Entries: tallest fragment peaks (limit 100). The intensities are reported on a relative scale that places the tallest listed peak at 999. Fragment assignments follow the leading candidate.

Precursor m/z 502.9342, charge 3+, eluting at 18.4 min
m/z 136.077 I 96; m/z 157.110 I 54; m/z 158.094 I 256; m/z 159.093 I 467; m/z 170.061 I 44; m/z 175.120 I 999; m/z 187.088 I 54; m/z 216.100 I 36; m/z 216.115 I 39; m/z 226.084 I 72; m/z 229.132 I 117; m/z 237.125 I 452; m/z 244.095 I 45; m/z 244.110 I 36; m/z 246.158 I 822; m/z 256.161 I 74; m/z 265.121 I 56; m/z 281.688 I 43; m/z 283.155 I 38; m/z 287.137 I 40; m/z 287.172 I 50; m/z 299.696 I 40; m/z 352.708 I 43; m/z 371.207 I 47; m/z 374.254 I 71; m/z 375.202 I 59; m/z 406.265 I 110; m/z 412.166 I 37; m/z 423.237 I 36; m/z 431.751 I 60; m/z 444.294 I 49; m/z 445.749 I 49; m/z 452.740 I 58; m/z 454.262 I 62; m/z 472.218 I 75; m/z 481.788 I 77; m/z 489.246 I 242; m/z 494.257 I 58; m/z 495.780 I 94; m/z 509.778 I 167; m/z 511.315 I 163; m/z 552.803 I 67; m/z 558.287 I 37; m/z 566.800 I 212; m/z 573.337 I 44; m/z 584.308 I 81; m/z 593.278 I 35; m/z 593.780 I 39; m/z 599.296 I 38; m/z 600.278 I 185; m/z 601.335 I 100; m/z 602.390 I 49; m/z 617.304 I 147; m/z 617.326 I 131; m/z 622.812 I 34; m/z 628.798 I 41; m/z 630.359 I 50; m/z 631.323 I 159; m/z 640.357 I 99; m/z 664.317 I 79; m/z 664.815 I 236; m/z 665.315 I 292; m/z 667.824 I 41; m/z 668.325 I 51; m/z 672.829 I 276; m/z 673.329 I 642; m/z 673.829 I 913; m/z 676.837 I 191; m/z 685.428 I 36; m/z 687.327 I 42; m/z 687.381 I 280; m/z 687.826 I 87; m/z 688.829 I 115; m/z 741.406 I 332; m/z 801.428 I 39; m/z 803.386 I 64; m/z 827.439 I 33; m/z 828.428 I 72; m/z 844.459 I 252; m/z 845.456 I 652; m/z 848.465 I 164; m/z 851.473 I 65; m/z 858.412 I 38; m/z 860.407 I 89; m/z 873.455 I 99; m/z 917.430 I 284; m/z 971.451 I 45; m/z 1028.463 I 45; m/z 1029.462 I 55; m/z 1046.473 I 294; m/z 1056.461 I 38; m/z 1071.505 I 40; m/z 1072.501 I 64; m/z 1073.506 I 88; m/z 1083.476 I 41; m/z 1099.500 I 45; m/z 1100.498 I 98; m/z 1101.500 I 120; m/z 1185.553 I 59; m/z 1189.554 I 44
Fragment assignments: y1 (175.120); y2 (246.158); y3 (375.202); y4 (489.246); y5 (617.304); y6 (803.386); y7 (860.407); y8 (917.430); y9 (1046.473); b4++ (352.708); b5++ (445.749); b6++ (509.778); b7++ (566.800); b8++ (631.323); y1-H2O (157.110); y1-NH3 (158.094); y2-NH3 (229.132); y4-NH3 (472.218); y5-H2O (599.296); y5-NH3 (600.278); y9-H2O (1028.463); b2-NH3 (573.337); b2-NH3++ (287.172); b3-NH3 (630.359); b4-NH3 (687.381); b5-NH3 (873.455); b7-NH3++ (558.287); b8-NH3++ (622.812); internal EGG-H2O (226.084); internal EGG (244.095); immonium W (159.093); y9-H2O M+1 (1029.462)
ID: [TMTpro]-REGGWQNEAR - 0.99
Theoretical neutral mass: 1505.7660 Da
Precursor mass error: +9.8 ppm
Explained intensity: 42%
Observed mass: 1505.781 Da
Order not fixed by the main ion series: none

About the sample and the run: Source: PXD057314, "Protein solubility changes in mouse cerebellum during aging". Organism(s): Mus musculus. Sample details: run type: fraction series; material: cerebellum; fraction: 42. The protease used was trypsin. Mass spectrometer Orbitrap Exploris 480, fragmentation HCD.